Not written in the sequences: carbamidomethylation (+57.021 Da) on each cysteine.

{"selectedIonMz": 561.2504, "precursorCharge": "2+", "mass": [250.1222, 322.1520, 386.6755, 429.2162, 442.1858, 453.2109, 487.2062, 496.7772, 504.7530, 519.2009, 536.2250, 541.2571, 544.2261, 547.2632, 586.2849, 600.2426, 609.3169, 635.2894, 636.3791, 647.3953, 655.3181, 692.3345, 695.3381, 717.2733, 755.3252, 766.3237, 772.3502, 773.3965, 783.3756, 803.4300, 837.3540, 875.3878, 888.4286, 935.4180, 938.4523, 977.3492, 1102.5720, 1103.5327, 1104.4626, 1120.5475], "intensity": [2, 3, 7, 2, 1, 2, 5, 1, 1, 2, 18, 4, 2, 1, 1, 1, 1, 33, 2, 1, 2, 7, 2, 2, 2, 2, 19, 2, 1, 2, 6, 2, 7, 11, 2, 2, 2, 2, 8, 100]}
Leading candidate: WYHVCSNR
Match probability: 98%
Mods: only the fixed ones
Molecular formula: C49H68N16O13S
Precursor mass error: -0.9 ppm
Share of listed intensity explained: 37%
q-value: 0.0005
Protein match: ATP-dependent RNA helicase DDX1 (Ddx1, Q91VR5)
Protein positions: 627-634
Observed mass: 1120.486 Da
Peptide ends: one end was not made by the enzyme
Residues whose order the peaks leave open: C5-R8
Peak assignments: 322.15 [a2], 386.68 [y6 2+], 487.21 [b3], 519.20 [y4-NH3], 536.23 [y4], 586.28 [b4], 635.29 [y5], 755.33 [y6-NH3], 772.35 [y6], 935.42 [y7]

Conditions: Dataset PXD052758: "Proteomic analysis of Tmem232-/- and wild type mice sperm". Taxonomy: Mus musculus. The study asks how loss of the transmembrane protein TMEM232 causes immotile, malformed sperm and male infertility in mice. Sperm from caudal epididymides of three Tmem232 knockout and three wild-type adult mice were compared by TMT-labelled quantitative proteomics. Sample details: material: sperm from caudal epididymis; time: 8 weeks old; multiplexed genotypes: Tmem232 knockout and wild type. Protein digestion was performed with trypsin. Data acquired on timsTOF Pro. Peaks come from MaxQuant's processed lists, in which most multiply charged fragments are given as 1+.